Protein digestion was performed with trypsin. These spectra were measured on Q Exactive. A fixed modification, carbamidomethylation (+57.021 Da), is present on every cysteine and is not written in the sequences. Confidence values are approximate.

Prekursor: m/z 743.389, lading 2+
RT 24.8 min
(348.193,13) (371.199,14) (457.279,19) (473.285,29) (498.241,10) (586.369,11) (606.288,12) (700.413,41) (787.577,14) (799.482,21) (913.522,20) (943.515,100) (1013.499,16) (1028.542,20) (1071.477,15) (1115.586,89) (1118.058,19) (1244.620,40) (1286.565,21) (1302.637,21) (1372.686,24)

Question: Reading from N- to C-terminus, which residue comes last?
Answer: Arginine, written R.

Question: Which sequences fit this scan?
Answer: {"LGAESDNVNIAVGAR": "very strong"}

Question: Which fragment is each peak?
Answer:
- y5, 473.285
- y6, 586.369
- y7, 700.413
- y8, 799.482
- y9, 913.522
- b10, 1013.499
- y11, 1115.586
- y12, 1244.620
- y14, 1372.686

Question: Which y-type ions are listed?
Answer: y5, y6, y7, y8, y9, y11, y12 and y14.

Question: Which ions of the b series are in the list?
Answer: b10.

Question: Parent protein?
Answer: Ribulose bisphosphate carboxylase/oxygenase activase, chloroplastic (At1g73110, A0A5S9WTY3), residues 84 to 98 (not unique: other genes encoding it, 1).